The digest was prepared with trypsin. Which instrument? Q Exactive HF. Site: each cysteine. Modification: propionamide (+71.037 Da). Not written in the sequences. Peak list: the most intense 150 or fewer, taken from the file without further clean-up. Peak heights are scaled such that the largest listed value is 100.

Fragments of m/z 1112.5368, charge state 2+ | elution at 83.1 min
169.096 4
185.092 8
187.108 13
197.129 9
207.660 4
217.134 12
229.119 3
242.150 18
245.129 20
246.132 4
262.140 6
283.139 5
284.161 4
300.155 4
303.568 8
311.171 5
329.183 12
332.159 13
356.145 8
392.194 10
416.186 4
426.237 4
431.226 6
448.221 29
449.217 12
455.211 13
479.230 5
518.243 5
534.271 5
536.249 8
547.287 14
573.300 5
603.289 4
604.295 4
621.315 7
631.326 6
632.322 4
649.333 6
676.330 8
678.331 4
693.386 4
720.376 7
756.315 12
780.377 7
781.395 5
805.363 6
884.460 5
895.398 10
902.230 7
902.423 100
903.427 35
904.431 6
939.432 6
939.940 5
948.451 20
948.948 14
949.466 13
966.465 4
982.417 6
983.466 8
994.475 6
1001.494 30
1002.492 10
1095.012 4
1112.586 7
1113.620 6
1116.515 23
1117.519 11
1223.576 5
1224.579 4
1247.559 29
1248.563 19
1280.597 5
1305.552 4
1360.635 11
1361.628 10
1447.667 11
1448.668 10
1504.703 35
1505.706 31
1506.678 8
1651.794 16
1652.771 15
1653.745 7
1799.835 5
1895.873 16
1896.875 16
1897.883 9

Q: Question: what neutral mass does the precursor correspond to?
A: The m/z less the proton mass (1.00728), all multiplied by 2, is 2223.059 Da.

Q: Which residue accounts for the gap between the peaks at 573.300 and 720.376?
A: Measured gap 147.076 versus residue mass 147.068: a match to phenylalanine (F).

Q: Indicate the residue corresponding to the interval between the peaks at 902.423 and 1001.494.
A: The gap is 99.071, which matches valine (V), residue mass 99.068.

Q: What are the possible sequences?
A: AAVSPFFGSLMDVPEEVWDK (99%)

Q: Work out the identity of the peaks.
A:
- y2, 262.140
- y3, 448.221
- y4, 547.287
- y5, 676.330
- y6, 805.363
- y7, 902.423
- y8, 1001.494
- y9, 1116.515
- y10, 1247.559
- y11, 1360.635
- y12, 1447.667
- y13, 1504.703
- y14, 1651.794
- y16, 1895.873
- y16^2, 948.451
- b3, 242.150
- b4, 329.183
- b5, 426.237
- b6, 573.300
- b7, 720.376
- b12, 1223.576
- y8-18, 983.466
- y16-18^2, 939.432
- b4-18, 311.171
- int VS-18, 169.096
- int SP, 185.092
- int VS, 187.108
- int VP, 197.129
- int PF-28, 217.134
- int EV, 229.119
- int PF, 245.129
- int VSP, 284.161
- int SPF, 332.159
- int PEE, 356.145
- int PFF, 392.194
- int VSPF, 431.226
- int PFFG, 449.217
- int VPEE, 455.211
- int SPFF, 479.230
- int PFFGS, 536.249
- int PFFGSL, 649.333
- int PEEVWD, 756.315
- int PF 13C, 246.132
- y7 13C, 903.427
- y7 13C2, 904.431
- y16-18^2 13C, 939.940
- y16^2 13C, 948.948
- y8 13C, 1002.492
- y9 13C, 1117.519
- b12 13C, 1224.579
- y10 13C, 1248.563
- y11 13C, 1361.628
- y12 13C, 1448.668
- y13 13C, 1505.706
- y16 13C, 1896.875
- y16 13C2, 1897.883